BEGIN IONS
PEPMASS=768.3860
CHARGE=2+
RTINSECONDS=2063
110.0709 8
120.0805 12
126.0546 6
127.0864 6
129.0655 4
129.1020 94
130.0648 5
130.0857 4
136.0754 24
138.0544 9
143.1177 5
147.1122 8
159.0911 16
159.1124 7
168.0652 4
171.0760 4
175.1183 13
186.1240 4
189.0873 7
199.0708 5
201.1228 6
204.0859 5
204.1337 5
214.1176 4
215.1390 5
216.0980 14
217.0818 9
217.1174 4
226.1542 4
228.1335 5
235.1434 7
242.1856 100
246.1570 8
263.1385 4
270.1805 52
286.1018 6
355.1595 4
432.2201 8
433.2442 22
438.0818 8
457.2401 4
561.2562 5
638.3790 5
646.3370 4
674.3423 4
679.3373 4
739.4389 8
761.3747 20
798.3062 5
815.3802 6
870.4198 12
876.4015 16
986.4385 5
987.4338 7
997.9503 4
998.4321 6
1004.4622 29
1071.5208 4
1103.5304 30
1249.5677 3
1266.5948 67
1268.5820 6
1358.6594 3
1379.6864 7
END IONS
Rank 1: [+57.0215]-VLYVQDSLEGEAR [75%]; none of these [25%]
Peak labels: y1 = 175.1183, y2 = 246.1570, y4 = 432.2201, y5 = 561.2562, y6 = 674.3423, y7 = 761.3747, y8 = 876.4015, y9 = 1004.4622, y10 = 1103.5304, y11 = 1266.5948, y12 = 1379.6864, b2 = 270.1805, b3 = 433.2442, y9-H2O = 986.4385, y9-NH3 = 987.4338, y11-NH3 = 1249.5677, a1 = 129.1020, a2 = 242.1856, int. SL = 201.1228, int. VQ = 228.1335, int. YV-CO = 235.1434, int. YV = 263.1385, imm(Y) = 136.0754

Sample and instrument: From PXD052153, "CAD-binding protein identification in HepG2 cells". Organism: Homo sapiens. The study asks how CAD (trifunctional carbamoyl-phosphate synthase, aspartate transcarbamoylase, dihydroorotase) promotes cancer cell proliferation. FLAG-tagged CAD was affinity-purified from stably expressing HepG2 cells, and co-purifying proteins were identified by tandem mass spectrometry. Digestion was done with trypsin. The mass spectrometer used was Q Exactive, with HCD as the fragmentation method.